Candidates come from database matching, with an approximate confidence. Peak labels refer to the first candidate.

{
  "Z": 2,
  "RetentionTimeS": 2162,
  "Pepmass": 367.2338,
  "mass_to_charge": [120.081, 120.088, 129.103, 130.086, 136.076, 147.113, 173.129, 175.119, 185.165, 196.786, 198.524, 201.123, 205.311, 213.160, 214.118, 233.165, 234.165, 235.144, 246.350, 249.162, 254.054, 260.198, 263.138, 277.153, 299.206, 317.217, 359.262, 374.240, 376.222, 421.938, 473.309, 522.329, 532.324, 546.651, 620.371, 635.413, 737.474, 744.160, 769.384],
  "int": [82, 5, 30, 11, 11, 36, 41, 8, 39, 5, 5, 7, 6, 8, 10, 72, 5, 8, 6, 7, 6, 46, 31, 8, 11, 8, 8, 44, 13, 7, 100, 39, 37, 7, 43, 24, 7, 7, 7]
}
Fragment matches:
120.081 imm. F
129.103 y1-18
130.086 y1-17
147.113 y1
214.118 int. VGG
233.165 a2
260.198 y2
299.206 y3-18
317.217 y3
374.240 y4
473.309 y5
620.371 y6
What it could be:
#1 LFVGGIK | 0.35
#2 IFVGGIK | 0.30
#3 LFVGGLK | 0.30

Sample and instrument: The sample is from Homo sapiens. The peptides come from proteins digested with trypsin. The peptide ions were fragmented by HCD.